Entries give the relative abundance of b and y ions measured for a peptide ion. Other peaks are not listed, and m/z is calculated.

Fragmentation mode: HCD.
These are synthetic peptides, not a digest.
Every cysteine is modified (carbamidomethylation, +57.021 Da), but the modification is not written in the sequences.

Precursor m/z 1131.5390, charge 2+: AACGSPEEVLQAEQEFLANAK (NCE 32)
143.081 9 b2
147.113 14 y1
218.150 25 y2
303.112 39 b3
332.193 71 y3
360.134 13 b4
403.230 100 y4
447.166 44 b5
516.314 62 y5
544.218 3 b6
663.382 51 y6
673.261 11 b7
792.425 33 y7
802.304 19 b8
901.372 20 b9
908.460 15 y16++
920.484 34 y8
1014.456 13 b10
1049.526 44 y9
1120.563 88 y10
1142.515 5 b11
1213.552 4 b12
1248.622 60 y11
1361.706 81 y12
1460.774 28 y13
1589.817 16 y14
1815.912 28 y16

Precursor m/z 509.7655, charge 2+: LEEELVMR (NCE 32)
175.119 7 y1
243.134 33 b2
259.660 1 y4++
306.159 14 y2
372.177 6 b3
405.228 16 y3
453.223 1 y7++
501.219 1 b4
518.312 21 y4
647.354 24 y5
776.397 100 y6
905.440 36 y7

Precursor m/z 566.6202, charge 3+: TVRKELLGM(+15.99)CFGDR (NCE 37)
175.119 64 y1
201.123 13 b2
243.163 1 b4++
247.622 2 y4++
290.146 4 y2
307.685 17 b5++
327.637 8 y5++
347.167 61 y3
357.224 14 b3
364.227 22 b6++
401.155 5 y6++
420.769 8 b7++
429.665 1 y7++
449.279 2 b8++
485.319 19 b4
486.207 2 y8++
494.236 77 y4
522.797 1 b9++
602.812 1 b10++
614.362 60 b5
654.266 100 y5
727.446 46 b6
749.369 2 y12++
801.302 9 y6
840.530 15 b7
858.323 31 y7
897.552 14 b8
971.407 3 y8
1044.587 2 b9
1084.491 1 y9

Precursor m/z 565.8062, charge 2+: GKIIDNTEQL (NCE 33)
132.102 91 y1
186.124 99 b2
260.160 59 y2
299.208 83 b3
371.708 11 b7++
389.203 4 y3
412.292 100 b4
436.230 6 b8++
527.319 50 b5
641.362 24 b6
742.409 42 b7
871.452 66 b8
999.511 36 b9

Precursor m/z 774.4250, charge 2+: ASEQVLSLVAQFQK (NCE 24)
147.113 8 y1
159.076 3 b2
275.171 7 y2
288.119 4 b3
416.178 25 b4
422.240 24 y3
515.246 44 b5
517.306 2 y9++
550.298 23 y4
621.336 51 y5
628.330 21 b6
630.869 3 y11++
695.390 2 y12++
715.362 9 b7
720.404 45 y6
828.446 10 b8
833.488 32 y7
920.520 90 y8
927.515 12 b9
998.552 6 b10
1033.604 100 y9
1126.610 3 b11
1132.672 29 y10
1260.731 6 y11
1273.679 3 b12
1389.774 1 y12
1401.737 1 b13

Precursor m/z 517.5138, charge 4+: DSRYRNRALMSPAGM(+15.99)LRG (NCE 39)
203.066 7 b2
232.140 15 y2
316.830 26 b7+++
340.509 14 b8+++
345.224 49 y3
359.189 24 y7++
378.204 21 b9+++
421.884 33 b10+++
450.895 69 b11+++
483.246 45 b12+++
492.260 13 y4
506.925 36 b13+++
510.260 13 b8++
525.932 40 b14+++
549.281 100 y5
560.286 12 y11++
566.802 40 b9++
620.318 67 y6
632.322 36 b10++
638.337 11 y12++
675.838 23 b11++
717.371 32 y7
788.394 21 b14++

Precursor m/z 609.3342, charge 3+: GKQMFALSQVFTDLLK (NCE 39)
147.113 36 y1
186.124 25 b2
260.197 42 y2
314.182 12 b3
368.716 3 y6++
373.281 28 y3
388.710 2 b7++
445.223 15 b4
488.308 22 y4
589.356 46 y5
592.291 13 b5
663.328 37 b6
736.424 100 y6
776.412 16 b7
835.492 42 y7
863.444 5 b8
963.551 6 y8
991.503 5 b9
1050.583 10 y9
1090.571 1 b10

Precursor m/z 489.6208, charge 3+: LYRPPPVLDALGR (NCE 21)
175.119 1 y1
208.634 1 y4++
232.140 13 y2
265.658 3 b4++
266.148 3 y5++
277.155 2 b2
314.184 34 b5++
322.690 26 y6++
345.224 20 y3
362.711 81 b6++
412.245 40 b7++
416.262 31 y4
420.751 1 y8++
433.256 9 b3
468.787 29 b8++
517.803 8 y10++
526.300 23 b9++
530.309 3 b4
531.289 100 y5
561.819 16 b10++
595.854 11 y11++
618.361 3 b11++
627.361 2 b5
644.373 69 y6
677.385 7 y12++
743.441 10 y7
823.482 69 b7
840.494 5 y8
936.567 4 b8
937.547 1 y9
1051.594 1 b9
1122.631 1 b10

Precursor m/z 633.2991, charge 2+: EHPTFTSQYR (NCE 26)
175.119 1 y1
267.109 49 b2
338.182 1 y2
364.162 1 b3
465.209 1 b4
500.248 15 y8++
553.273 2 y4
568.778 4 y9++
654.321 3 y5
801.389 6 y6
902.437 6 y7
999.489 100 y8

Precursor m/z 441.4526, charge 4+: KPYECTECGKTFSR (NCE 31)
175.119 21 y1
226.155 31 b2
255.637 3 y4++
259.634 3 b4++
262.151 19 y2
319.685 4 y5++
348.195 18 y6++
389.218 34 b3
409.219 36 y3
428.211 100 y7++
492.732 34 y8++
510.267 78 y4
518.261 35 b4
543.256 50 y9++
623.271 19 y10++
638.362 11 y5
678.292 11 b5
687.792 4 y11++
695.383 40 y6
779.339 8 b6
855.414 21 y7
984.457 7 y8

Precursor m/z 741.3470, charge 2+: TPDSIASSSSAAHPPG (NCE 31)
173.092 15 y2
199.108 6 b2
270.145 100 y3
314.135 12 b3
401.167 24 b4
407.204 8 y4
478.241 5 y5
514.251 12 b5
549.278 3 y6
585.288 8 b6
606.778 6 b13++
636.310 5 y7
655.305 3 b14++
672.320 3 b7
690.823 9 y15++
723.342 10 y8
759.352 1 b8
810.374 13 y9
897.406 27 y10
968.443 47 y11
1075.490 5 b12
1081.527 6 y12
1168.559 7 y13
1212.549 18 b13
1283.586 6 y14

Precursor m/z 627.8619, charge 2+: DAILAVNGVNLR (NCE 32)
175.119 14 y1
187.071 33 b2
288.203 4 y2
300.155 100 b3
402.246 9 y3
413.239 27 b4
484.277 21 b5
501.314 5 y4
558.336 55 y5
583.345 3 b6
672.379 42 y6
754.409 5 b8
771.447 53 y7
842.484 71 y8
955.568 53 y9
1068.652 2 y10

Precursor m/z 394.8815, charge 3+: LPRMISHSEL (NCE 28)
132.102 28 y1
249.646 1 b4++
261.145 2 y2
367.245 1 b3
418.234 8 b7++
461.750 11 b8++
485.235 3 y4
486.750 3 y8++
498.286 8 b4
526.271 48 b9++
535.277 100 y9++
572.267 6 y5
611.370 3 b5
698.402 6 b6
816.392 1 y7
835.461 1 b7

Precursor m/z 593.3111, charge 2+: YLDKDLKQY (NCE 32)
182.081 32 y1
277.155 56 b2
310.140 34 y2
392.182 30 b3
397.724 9 y6++
438.235 38 y3
438.745 4 b7++
455.237 23 y7++
502.774 59 b8++
511.779 53 y8++
520.277 16 b4
551.319 19 y4
635.304 73 b5
666.346 24 y5
748.388 74 b6
794.441 28 y6
876.483 55 b7
909.468 100 y7
1004.541 8 b8
1022.552 27 y8